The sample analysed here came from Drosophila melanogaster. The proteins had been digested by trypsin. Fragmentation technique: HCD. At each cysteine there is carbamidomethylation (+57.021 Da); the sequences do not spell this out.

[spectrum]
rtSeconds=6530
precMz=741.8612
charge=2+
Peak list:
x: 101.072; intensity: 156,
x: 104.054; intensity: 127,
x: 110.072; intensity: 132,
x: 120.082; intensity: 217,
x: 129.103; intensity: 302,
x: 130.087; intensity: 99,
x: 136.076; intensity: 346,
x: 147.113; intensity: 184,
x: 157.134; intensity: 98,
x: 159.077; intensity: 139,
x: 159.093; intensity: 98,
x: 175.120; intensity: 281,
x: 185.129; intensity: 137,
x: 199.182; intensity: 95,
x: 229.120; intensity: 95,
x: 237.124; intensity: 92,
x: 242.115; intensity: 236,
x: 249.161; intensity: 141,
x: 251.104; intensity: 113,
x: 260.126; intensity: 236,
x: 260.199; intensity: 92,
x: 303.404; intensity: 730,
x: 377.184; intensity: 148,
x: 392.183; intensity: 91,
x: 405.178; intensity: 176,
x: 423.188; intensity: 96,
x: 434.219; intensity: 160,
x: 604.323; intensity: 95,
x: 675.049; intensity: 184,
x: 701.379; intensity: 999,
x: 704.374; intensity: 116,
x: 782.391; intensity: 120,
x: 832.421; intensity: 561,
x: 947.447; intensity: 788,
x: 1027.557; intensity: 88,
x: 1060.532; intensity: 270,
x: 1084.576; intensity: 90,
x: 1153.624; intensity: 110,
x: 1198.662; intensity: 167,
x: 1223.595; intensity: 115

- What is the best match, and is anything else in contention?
  * TGTYIDMPGICVR | 99%

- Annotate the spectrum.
  y1	175.120
y3	434.219
y5	604.323
y6	701.379
y7	832.421
y8	947.447
y9	1060.532
y10	1223.595
b2	159.077
b3	260.126
b4	423.188
b3-H2O	242.115
b4-H2O	405.178
int ID	229.120
int YID	392.183
imm M	104.054
imm Y	136.076

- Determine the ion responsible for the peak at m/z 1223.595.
  Ion y10 is the peak at m/z 1223.595: the last 10 residues (YIDMPGICVR), charge 1+.

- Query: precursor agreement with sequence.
  We calculate m/z 741.8576, so the error is +4.8 ppm.

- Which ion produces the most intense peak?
  The identity of the m/z 701.379 peak is y6: the last 6 residues (PGICVR), charge 1+.

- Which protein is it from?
  LP01340p (BcDNA:LP01340, Q9VTR1), residues 180 to 192.